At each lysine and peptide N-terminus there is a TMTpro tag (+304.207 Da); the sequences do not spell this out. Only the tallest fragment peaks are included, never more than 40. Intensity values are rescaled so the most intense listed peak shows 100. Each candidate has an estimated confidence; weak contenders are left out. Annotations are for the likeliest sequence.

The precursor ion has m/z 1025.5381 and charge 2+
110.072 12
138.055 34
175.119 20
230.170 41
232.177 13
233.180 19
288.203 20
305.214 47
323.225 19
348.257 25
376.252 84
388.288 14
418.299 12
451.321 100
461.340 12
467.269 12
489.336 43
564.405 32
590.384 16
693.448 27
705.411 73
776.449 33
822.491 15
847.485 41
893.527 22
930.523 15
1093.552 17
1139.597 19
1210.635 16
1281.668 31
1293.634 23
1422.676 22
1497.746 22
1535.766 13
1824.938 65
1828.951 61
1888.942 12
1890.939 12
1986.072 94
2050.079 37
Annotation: y1 +K 451.321 | y2 +L 564.405 | y3 +E 693.448 | y4 +E 822.491 | y5 +A 893.527 | b1 +A 376.252 | b2 +I 489.336 | b3 +T 590.384 | b4 +D 705.411 | b5 +A 776.449 | b6 +A 847.485 | y7-CH4SO 1139.597 | y8-CH4SO 1210.635 | y9-CH4SO 1281.668 | y11-CH4SO 1497.746 | b7-CH4SO 930.523 | b8-CH4SO 1093.552 | b10-CH4SO 1293.634 | b11-CH4SO 1422.676 | b12-CH4SO 1535.766 | a1 348.257 | a2 461.340 | p 2050.079 | whole tag 305.214
Leading candidate: AITDAAM(+15.99)M(+31.99)AEELK, 90%
PTMs: oxidation on M7 and dioxidation on M8
Calculated monoisotopic mass: 2049.0619 Da
Bond coverage: 11 of 12
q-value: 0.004

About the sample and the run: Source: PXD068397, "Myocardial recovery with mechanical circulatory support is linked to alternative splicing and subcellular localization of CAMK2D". The material is from Homo sapiens. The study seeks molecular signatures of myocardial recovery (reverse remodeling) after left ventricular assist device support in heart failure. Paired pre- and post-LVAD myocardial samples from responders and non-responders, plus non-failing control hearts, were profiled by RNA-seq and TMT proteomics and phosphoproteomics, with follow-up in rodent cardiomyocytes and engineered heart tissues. Digestion protease: trypsin. The peptides were measured on Q Exactive HF-X. Where isotope peaks gave a fragment's charge, it was converted to its singly charged m/z.